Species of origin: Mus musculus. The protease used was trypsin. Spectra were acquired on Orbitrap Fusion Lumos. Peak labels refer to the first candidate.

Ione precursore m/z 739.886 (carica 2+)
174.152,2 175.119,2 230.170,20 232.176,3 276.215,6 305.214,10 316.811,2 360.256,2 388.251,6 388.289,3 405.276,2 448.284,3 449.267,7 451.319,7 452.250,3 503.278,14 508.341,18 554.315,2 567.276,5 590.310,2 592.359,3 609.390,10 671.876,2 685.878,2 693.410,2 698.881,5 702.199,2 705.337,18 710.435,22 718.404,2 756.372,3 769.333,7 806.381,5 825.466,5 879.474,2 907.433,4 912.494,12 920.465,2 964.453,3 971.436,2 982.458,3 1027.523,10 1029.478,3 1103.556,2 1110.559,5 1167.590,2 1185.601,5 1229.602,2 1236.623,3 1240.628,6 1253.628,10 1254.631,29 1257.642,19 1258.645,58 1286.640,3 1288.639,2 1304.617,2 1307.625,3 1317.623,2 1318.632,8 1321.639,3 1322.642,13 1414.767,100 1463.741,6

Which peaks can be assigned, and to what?
305.214: intact tag, 451.319: y1, 452.250: b1, 503.278: b2-64, 508.341: y2, 567.276: b2, 590.310: b3-64, 592.359: y3-17, 609.390: y3, 693.410: y4-17, 705.337: b4-64, 710.435: y4, 769.333: b4, 806.381: b5-64, 825.466: y5, 907.433: b6-64, 912.494: y6, 964.453: b7-64, 971.436: b6, 1027.523: y7

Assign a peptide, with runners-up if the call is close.
1) (tmtpro)-M(ox)DSDTTGK(tmtpro): 0.99

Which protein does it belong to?
Calpain small subunit 1 (Capns1, O88456), residues 151 to 158 (other genes whose proteins hold it: 1).

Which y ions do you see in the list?
y1, y2, y3, y4, y5, y6 and y7.

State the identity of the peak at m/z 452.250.
The ion observed at m/z 452.250 is b1. It represents the first residue (M), charge 1+.